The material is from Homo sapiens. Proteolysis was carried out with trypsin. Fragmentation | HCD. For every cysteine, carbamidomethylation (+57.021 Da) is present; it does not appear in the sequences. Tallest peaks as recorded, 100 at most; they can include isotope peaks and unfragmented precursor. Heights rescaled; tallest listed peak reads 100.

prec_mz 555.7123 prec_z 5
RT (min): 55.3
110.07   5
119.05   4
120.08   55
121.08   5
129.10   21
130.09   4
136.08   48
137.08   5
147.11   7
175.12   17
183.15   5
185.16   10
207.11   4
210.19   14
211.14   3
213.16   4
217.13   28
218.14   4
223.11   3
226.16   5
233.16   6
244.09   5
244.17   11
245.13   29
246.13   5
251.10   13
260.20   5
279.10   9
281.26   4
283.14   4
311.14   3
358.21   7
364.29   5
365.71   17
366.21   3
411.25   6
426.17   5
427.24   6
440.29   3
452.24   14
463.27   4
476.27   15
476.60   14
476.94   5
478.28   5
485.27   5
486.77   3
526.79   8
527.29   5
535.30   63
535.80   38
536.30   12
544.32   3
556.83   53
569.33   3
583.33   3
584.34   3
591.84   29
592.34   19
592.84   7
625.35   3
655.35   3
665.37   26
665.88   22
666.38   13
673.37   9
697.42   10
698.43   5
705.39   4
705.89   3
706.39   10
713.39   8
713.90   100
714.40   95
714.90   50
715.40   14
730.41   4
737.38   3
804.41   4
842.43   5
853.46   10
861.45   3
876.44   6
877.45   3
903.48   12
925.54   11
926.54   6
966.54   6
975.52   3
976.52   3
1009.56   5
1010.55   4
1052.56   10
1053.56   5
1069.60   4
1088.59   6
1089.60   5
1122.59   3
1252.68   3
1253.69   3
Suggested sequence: LVKENLIDYFIPFLPLEYRHVR 99%
Precursor mass error: -2.5 ppm
Explained intensity: 77%
Bond coverage: 12 of 21
Protein: Torsin-3A (TOR3A, Q9H497)
Species: Homo sapiens
Measured neutral mass: 2773.525 Da
Annotated peaks:
* 110.07 = immonium H
* 120.08 = immonium F
* 121.08 = immonium F isotope
* 136.08 = immonium Y
* 137.08 = immonium Y isotope
* 175.12 = y1
* 183.15 = int(IP-CO)
* 185.16 = a2
* 211.14 = int(IP)
* 213.16 = b2
* 217.13 = int(PF-CO)
* 218.14 = int(PF-CO) isotope
* 244.09 = int(EN)
* 245.13 = int(PF)
* 246.13 = int(PF) isotope
* 251.10 = int(DY-CO)
* 279.10 = int(DY)
* 283.14 = int(YF-CO)
* 311.14 = int(YF)
* 358.21 = int(FIP)
* 365.71 = y5++
* 366.21 = y5++ isotope
* 411.25 = y3
* 426.17 = int(DYF)
* 463.27 = b8++
* 476.27 = y11+++
* 476.60 = y11+++ isotope
* 476.94 = y11+++ 2nd isotope
* 485.27 = int(KENL)
* 486.77 = y7++
* 526.79 = y8-NH3++
* 527.29 = y8-NH3++ isotope
* 535.30 = y8++
* 535.80 = y8++ isotope
* 536.30 = y8++ 2nd isotope
* 583.33 = y9-NH3++
* 591.84 = y9++
* 592.34 = y9++ isotope
* 592.84 = y9++ 2nd isotope
* 665.37 = y10++
* 665.88 = y10++ isotope
* 666.38 = y10++ 2nd isotope
* 697.42 = b6
* 698.43 = b6 isotope
* 705.39 = y11-NH3++
* 705.89 = y11-NH3++ isotope
* 713.39 = y5-NH3
* 713.90 = y11++
* 714.40 = y11++ isotope
* 714.90 = y11++ 2nd isotope
* 715.40 = y11++ 3rd isotope
* 730.41 = y5
* 842.43 = y6-NH3
* 925.54 = b8
* 926.54 = b8 isotope
* 1052.56 = y8-NH3
* 1053.56 = y8-NH3 isotope
* 1069.60 = y8
* 1088.59 = b9
* 1089.60 = b9 isotope